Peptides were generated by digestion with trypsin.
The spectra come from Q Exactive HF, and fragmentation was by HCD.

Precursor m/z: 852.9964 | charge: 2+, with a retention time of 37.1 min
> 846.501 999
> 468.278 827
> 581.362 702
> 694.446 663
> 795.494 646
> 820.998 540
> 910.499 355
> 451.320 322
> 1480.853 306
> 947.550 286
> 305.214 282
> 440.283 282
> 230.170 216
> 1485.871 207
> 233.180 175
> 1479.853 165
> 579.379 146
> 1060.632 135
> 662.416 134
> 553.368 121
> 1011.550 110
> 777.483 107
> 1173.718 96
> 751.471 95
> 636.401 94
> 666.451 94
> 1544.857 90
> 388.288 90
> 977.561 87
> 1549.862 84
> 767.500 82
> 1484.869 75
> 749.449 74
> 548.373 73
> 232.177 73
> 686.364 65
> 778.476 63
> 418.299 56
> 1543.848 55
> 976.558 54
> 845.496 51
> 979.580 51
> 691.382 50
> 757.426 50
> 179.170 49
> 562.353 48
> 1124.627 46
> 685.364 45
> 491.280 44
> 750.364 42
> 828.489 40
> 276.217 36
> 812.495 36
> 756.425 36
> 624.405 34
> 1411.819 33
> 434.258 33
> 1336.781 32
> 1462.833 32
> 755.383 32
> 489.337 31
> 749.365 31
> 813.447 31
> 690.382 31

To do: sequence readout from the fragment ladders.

Precursor m/z 852.9964 at 2+ works out to 1703.978 Da neutral mass.

We read the y series from the C-terminus, starting from water plus a proton (19.018):
y1 451.320: +432.302 = K(+304.21)
y2 579.379: +128.059 = Q
y4 813.447: +234.068 = perhaps M(+15.99) + S (order unknown)
y5 910.499: +97.052 = P
y6 1011.550: +101.051 = T
y7 1124.627: +113.077 = L/I
What remains between the final y ion and the whole peptide (MH+)? 580.36 = perhaps L/I + Y, after taking off the terminal +304.21 (order unknown)

b-ion series, N-terminus onward, starting at 1.007 (a proton):
b1 468.278: +467.271 = Y with the terminal +304.21
b2 581.362: +113.084 = L/I
b3 694.446: +113.084 = L/I
b4 795.494: +101.048 = T
b6 979.580: +184.086 = perhaps P + S (order unknown)
Difference between MH+ less water and the last b ion: 707.39 = a gap of unknown composition

Joining the ladders at b 979.580 and y 813.447: 87.03 = S
Joining the ladders at b 979.580 and y 579.379: 147.03 = M(+15.99)

The sequence assigned to this spectrum is [TMTpro]-YLLTPSM[Oxidation]QK[TMTpro], and its computed mass is 1703.978 Da. The mass differences alone cannot distinguish L from I.

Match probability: 99%
Fragment annotation: cleaved tag (305.214); a1 (440.283); y1 (451.320); b1 (468.278); a2 (553.368); y2-NH3 (562.353); y2 (579.379); b2 (581.362); y3-CH4SO (662.416); a3 (666.451); b3 (694.446); y4-CH4SO (749.449); a4 (767.500); b4-H2O (777.483); b4 (795.494); y4 (813.447); precursor-CH4SO^2 (820.998); y5-CH4SO (846.501); y5 (910.499); y6-CH4SO (947.550); b6 (979.580); y6 (1011.550); y7-CH4SO (1060.632); y7 (1124.627); y8-CH4SO (1173.718)